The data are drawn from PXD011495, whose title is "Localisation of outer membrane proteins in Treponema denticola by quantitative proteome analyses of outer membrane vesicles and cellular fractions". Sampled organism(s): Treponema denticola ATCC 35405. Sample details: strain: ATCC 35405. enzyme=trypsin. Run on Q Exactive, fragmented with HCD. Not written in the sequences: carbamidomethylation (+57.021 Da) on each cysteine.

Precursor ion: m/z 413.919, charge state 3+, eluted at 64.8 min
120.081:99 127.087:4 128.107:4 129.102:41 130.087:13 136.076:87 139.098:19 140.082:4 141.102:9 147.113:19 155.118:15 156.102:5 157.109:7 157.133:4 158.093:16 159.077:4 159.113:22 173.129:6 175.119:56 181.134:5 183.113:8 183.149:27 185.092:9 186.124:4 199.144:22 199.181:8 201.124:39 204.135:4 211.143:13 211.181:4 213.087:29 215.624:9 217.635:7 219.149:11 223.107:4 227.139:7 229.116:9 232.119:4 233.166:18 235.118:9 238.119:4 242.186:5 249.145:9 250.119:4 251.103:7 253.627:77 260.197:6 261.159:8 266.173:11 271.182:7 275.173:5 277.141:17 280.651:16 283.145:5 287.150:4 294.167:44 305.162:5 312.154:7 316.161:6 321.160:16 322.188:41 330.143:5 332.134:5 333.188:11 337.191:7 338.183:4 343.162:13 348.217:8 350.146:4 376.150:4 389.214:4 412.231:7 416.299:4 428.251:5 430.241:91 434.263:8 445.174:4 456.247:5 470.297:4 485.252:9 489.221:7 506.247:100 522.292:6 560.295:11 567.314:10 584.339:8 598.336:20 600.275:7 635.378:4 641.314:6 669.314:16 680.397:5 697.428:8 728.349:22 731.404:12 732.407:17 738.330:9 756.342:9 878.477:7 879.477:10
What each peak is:
* 157.11 = y1-H2O
* 158.09 = y1-NH3
* 175.12 = y1
* 215.62 = y4++
* 227.14 = b4-NH3++
* 242.19 = b2
* 316.16 = y3-NH3
* 333.19 = y3
* 412.23 = y4-H2O
* 430.24 = y4
* 470.30 = b4
* 567.31 = b5-NH3
* 584.34 = b5
* 680.40 = b6-NH3
* 697.43 = b6
Candidate: LKLDNLIPSAR 99%
Backbone bonds with an ion: 7 of 10; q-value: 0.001; Protein match: DUF459 domain-containing protein (TDE_1336, Q73N20); Order taken from the database: L1-K2, L3-D4, S9-A10